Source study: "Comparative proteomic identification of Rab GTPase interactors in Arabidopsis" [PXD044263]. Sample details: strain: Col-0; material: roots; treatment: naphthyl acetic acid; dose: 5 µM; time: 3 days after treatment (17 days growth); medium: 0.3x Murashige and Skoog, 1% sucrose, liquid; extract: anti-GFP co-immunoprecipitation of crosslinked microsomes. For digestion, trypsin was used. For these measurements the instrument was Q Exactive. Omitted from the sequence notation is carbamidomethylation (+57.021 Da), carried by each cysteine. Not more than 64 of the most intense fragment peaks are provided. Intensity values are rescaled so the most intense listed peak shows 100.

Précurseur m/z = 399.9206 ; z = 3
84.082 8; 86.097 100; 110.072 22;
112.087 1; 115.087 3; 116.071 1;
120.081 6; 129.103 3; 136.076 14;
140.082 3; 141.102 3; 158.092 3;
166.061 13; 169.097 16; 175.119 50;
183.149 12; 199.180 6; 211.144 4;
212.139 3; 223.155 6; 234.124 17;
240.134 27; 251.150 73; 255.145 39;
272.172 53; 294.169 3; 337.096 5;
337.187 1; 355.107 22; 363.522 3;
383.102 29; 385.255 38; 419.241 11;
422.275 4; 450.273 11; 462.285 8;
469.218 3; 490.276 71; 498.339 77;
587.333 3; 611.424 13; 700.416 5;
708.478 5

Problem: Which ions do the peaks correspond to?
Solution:
- 175.119: y1
- 272.172: y2
- 385.255: y3
- 498.339: y4
- 611.424: y5
- 708.478: y6
- 251.150: b2
- 419.241: b4
- 490.276: b5
- 587.333: b6
- 294.169: b6^2+
- 700.416: b7
- 158.092: y1-NH3
- 255.145: y2-NH3
- 223.155: a2
- 462.285: a5
- 141.102: internal-PA-CO
- 169.097: internal-PA
- 183.149: internal-PL-CO
- 211.144: internal-PL
- 240.134: internal-PAA
- 337.187: internal-PAAP
- 450.273: internal-PAAPL
- 86.097: imm L/I
- 110.072: imm H
- 112.087: imm R-NH3

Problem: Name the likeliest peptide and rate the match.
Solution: LHPAAPLLLPR
Chance of being right: 95%

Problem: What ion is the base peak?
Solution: What appears at m/z 86.097 is imm L/I, namely the immonium ion of leucine or isoleucine.

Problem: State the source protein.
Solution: Cytochrome P450 71B23 (CYP71B23, Q9LTM0), residues 365 to 375; number of other genes with the same peptide: 32.

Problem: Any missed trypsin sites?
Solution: No.

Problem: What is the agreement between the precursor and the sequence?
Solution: theoretical_mz=399.9204; error=+0.5 ppm.